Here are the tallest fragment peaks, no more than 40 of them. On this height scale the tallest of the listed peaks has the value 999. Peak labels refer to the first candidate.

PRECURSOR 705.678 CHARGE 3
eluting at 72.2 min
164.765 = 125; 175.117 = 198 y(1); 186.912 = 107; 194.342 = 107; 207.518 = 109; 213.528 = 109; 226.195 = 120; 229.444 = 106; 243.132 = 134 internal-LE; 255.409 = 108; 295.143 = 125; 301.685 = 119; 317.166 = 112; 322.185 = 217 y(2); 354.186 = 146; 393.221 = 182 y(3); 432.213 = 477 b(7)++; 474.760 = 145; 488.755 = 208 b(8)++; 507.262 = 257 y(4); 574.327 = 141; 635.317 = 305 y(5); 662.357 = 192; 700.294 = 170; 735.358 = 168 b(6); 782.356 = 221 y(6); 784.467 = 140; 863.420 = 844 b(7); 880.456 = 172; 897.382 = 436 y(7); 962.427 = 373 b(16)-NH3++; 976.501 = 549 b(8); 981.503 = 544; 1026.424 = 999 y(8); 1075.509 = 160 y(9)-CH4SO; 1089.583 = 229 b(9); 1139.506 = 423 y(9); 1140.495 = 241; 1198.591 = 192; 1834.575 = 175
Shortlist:
  [Carbamidomethyl]-IKSDYAQLLEDM[Oxidation]QNAFR (45%)
  IK[Carbamidomethyl]SDYAQLLEDM[Oxidation]QNAFR (10%)
  IKSD[Carbamidomethyl]YAQLLEDM[Oxidation]QNAFR (10%)
Localization is not certain.
Measured neutral mass: 2114.012 Da

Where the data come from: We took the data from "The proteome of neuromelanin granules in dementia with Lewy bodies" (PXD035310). Sample from Homo sapiens. Exploratory study of the proteome of neuromelanin granules and the surrounding substantia nigra tissue, isolated by laser microdissection from post-mortem brains of dementia with Lewy bodies cases and healthy controls. Global label-free data-dependent proteomics was validated by targeted parallel reaction monitoring. Enzymatic digestion was performed using trypsin. For these measurements the instrument was Orbitrap Fusion Lumos and fragmentation was done by HCD.